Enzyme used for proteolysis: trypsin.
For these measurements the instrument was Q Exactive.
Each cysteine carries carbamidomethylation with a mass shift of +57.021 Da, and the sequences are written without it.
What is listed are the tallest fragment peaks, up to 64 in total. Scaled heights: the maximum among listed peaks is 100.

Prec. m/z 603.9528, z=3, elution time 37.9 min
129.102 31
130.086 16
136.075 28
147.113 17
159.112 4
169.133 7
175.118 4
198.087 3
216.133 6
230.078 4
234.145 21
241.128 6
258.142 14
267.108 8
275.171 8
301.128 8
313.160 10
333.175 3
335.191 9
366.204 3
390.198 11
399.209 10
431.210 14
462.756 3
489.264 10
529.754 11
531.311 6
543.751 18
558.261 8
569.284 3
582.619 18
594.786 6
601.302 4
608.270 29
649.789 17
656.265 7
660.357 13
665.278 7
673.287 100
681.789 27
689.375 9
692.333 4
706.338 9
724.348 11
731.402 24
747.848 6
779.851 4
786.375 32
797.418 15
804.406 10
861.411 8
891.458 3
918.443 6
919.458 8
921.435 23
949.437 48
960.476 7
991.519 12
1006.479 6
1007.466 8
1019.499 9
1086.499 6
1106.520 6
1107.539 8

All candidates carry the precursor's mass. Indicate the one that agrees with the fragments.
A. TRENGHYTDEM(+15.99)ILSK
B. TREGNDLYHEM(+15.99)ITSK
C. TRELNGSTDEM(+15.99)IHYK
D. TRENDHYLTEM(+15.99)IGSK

Answer: B (TREGNDLYHEM(+15.99)ITSK).

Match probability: 0.99
Explained peaks: 129.102 -> y(1)-H2O | 130.086 -> y(1)-NH3 | 136.075 -> imm Y | 147.113 -> y(1) | 216.133 -> y(2)-H2O | 230.078 -> int ND | 234.145 -> y(2) | 241.128 -> b(2)-NH3 | 267.108 -> int HE | 301.128 -> int YH | 335.191 -> y(3) | 399.209 -> y(7)-CH4SO^2+ | 431.210 -> y(7)^2+ | 531.311 -> y(5)-CH4SO | 543.751 -> b(9)^2+ | 558.261 -> b(5) | 569.284 -> y(9)^2+ | 582.619 -> prec-CH4SO^3+ | 608.270 -> b(10)^2+ | 656.265 -> b(6)-NH3 | 660.357 -> y(6)-CH4SO | 673.287 -> b(6) | 681.789 -> b(11)^2+ | 706.338 -> y(6)-H2O | 724.348 -> y(6) | 779.851 -> b(13)-H2O^2+ | 786.375 -> b(7) | 797.418 -> y(7)-CH4SO | 861.411 -> y(7) | 921.435 -> a(8) | 949.437 -> b(8) | 960.476 -> y(8)-CH4SO | 1086.499 -> b(9)